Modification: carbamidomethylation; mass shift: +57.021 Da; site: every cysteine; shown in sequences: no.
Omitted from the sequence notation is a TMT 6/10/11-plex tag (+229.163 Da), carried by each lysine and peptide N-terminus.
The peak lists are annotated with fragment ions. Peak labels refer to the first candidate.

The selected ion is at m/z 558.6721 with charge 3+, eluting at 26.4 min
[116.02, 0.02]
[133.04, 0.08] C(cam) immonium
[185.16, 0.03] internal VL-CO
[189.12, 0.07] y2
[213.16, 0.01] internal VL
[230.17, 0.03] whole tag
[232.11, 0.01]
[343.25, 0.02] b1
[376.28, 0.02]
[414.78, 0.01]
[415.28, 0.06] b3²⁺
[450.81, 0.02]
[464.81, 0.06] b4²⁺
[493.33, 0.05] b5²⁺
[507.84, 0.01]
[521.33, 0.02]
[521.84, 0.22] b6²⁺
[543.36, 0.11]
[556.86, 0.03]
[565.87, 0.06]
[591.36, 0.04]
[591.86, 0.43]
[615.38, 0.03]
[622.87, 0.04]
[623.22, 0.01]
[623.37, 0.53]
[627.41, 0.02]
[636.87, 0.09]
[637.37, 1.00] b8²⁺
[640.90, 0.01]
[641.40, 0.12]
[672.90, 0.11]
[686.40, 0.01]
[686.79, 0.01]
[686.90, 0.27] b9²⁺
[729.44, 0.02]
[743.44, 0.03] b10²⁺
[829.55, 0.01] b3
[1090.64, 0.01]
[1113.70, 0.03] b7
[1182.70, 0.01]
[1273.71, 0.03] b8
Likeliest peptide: IKEVGGACVLVA [99%]
Molecular formula: C69[13C]8H134N16[15N]2O20S | Matched intensity: 53% | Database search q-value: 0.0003 | Protein match: Large ribosomal subunit protein uL15 (RPL27A, A0A8V0ZL98) | Residues: 181-192 | Taxon: Gallus gallus | Neutral mass: 1672.994 Da | Residues the ladder does not order: K2-E3, V11-A12

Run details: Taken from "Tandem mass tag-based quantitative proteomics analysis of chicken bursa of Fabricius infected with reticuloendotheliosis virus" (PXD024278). The sample was obtained from Gallus gallus. Recorded for this sample: strain: specific-pathogen-free chicken; material: bursa of Fabricius; fraction: 8. The digest was prepared with trypsin. Data were collected with HCD fragmentation on Q Exactive Plus.